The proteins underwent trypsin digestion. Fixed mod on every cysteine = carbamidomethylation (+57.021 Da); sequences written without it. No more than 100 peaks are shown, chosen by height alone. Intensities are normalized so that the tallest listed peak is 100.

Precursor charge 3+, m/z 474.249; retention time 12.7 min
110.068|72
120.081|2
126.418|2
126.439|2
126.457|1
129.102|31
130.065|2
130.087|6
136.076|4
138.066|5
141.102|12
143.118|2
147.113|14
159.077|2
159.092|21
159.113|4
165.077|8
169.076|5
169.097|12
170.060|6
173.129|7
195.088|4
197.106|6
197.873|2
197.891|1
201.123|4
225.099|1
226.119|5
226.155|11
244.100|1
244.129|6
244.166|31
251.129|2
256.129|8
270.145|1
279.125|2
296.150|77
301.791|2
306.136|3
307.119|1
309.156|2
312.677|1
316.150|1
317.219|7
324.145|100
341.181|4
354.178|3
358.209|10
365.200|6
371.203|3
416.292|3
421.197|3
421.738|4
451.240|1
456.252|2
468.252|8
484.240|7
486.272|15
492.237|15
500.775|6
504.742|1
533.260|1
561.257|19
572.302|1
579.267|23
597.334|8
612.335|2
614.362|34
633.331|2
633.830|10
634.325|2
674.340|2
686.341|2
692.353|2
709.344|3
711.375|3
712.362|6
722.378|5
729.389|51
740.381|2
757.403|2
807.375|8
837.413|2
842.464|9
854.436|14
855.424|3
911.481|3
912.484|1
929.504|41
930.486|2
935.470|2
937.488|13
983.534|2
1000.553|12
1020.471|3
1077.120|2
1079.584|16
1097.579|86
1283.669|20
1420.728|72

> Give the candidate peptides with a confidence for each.
HWPASLDKQNPK [secure]

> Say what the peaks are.
147.113  y1
244.166  y2
358.209  y3
486.272  y4
614.362  y5
729.389  y6
365.200  y6(2+)
842.464  y7
421.738  y7(2+)
929.504  y8
1000.553  y9
500.775  y9(2+)
1097.579  y10
1283.669  y11
324.145  b2
421.197  b3
492.237  b4
579.267  b5
692.353  b6
807.375  b7
935.470  b8
129.102  y1-H2O
130.087  y1-NH3
226.155  y2-H2O
341.181  y3-NH3
597.334  y5-NH3
711.375  y6-H2O
712.362  y6-NH3
911.481  y8-H2O
456.252  y8-H2O(2+)
1079.584  y10-H2O
633.331  y11-H2O(2+)
633.830  y11-NH3(2+)
306.136  b2-H2O
561.257  b5-H2O
674.340  b6-H2O
296.150  a2
468.252  precursor-H2O(3+)
1420.728  precursor
141.102  internal-PA-CO
159.077  internal-AS
169.097  internal-PA
173.129  internal-SL-CO
201.123  internal-SL
244.129  internal-DK
256.129  internal-PAS
316.150  internal-SLD
371.203  internal-KQN
484.240  internal-PASLD
612.335  internal-PASLDK
110.068  imm(H)
159.092  imm(W)
912.484  y8-H2O iso1